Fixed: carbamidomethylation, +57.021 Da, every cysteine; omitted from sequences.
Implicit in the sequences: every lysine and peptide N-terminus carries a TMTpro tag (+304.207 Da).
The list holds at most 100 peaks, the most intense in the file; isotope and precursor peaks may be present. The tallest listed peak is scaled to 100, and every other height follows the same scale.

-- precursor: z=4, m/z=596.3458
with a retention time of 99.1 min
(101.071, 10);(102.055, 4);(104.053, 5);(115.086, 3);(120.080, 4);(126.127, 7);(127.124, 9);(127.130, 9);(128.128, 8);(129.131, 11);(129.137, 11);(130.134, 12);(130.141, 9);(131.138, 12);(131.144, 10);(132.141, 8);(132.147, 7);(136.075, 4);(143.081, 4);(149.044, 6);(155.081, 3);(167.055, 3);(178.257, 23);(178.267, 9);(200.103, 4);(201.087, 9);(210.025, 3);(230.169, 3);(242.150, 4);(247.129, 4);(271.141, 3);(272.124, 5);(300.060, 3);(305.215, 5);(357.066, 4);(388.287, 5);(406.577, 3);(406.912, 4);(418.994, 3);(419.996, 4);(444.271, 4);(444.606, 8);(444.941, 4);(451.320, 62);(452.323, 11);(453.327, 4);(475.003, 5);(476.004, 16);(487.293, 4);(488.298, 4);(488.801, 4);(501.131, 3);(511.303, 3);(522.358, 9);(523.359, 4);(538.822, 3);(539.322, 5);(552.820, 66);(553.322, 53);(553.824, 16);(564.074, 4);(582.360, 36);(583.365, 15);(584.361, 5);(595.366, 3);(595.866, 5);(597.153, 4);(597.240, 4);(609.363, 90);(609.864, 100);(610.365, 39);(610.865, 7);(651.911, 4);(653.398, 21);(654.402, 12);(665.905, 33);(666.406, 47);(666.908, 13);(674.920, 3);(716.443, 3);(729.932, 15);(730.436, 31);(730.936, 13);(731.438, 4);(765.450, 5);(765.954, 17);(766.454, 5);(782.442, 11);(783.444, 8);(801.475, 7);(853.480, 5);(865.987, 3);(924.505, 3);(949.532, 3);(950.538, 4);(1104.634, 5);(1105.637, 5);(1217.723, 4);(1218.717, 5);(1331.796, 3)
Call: RVAGSVTELIQAAEAMK
Assignment confidence: 0.99
Modified residues: only the fixed ones
Calculated monoisotopic mass: 2381.3598 Da
Precursor error: -2.4 ppm
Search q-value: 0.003
Organism: Mus musculus
Measured neutral mass: 2381.354 Da
Order not fixed by the main ion series: R1-E8
Ions assigned: 101.071 [immonium Q] | 102.055 [immonium E] | 104.053 [immonium M] | 115.086 [AA-CO internal] | 126.127 [tag reporter] | 127.124 [tag reporter] | 127.130 [tag reporter] | 128.128 [tag reporter] | 129.131 [tag reporter] | 129.137 [tag reporter] | 130.134 [tag reporter] | 130.141 [tag reporter] | 131.138 [tag reporter] | 131.144 [tag reporter] | 132.141 [tag reporter] | 132.147 [tag reporter] | 143.081 [AA internal] | 200.103 [QA internal] | 201.087 [AE internal] | 242.150 [IQ internal] | 271.141 [QAA internal] | 272.124 [AAE internal] | 305.215 [cleaved tag] | 451.320 [y_1] | 452.323 [y_1 13C] | 453.327 [y_1 13C2] | 552.820 [b_8++] | 553.322 [b_8++ 13C] | 553.824 [b_8++ 13C2] | 582.360 [y_2] | 583.365 [y_2 13C] | 609.363 [b_9++] | 609.864 [b_9++ 13C] | 610.365 [b_9++ 13C2] | 610.865 [b_9++ 13C3] | 653.398 [y_3] | 654.402 [y_3 13C] | 665.905 [b_10++] | 666.406 [b_10++ 13C] | 666.908 [b_10++ 13C2] | 729.932 [b_11++] | 765.450 [b_12++] | 782.442 [y_4] | 783.444 [y_4 13C] | 853.480 [y_5] | 1104.634 [b_8] | 1105.637 [b_8 13C] | 1217.723 [b_9] | 1218.717 [b_9 13C]

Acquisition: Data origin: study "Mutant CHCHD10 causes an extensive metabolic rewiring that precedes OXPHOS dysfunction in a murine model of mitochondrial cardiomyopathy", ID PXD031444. Sample source (organism): Mus musculus. Experimental condition: material: heart. The peptides come from proteins digested with trypsin. Mass spectrometer: Orbitrap Fusion Lumos. Fragmentation method: HCD.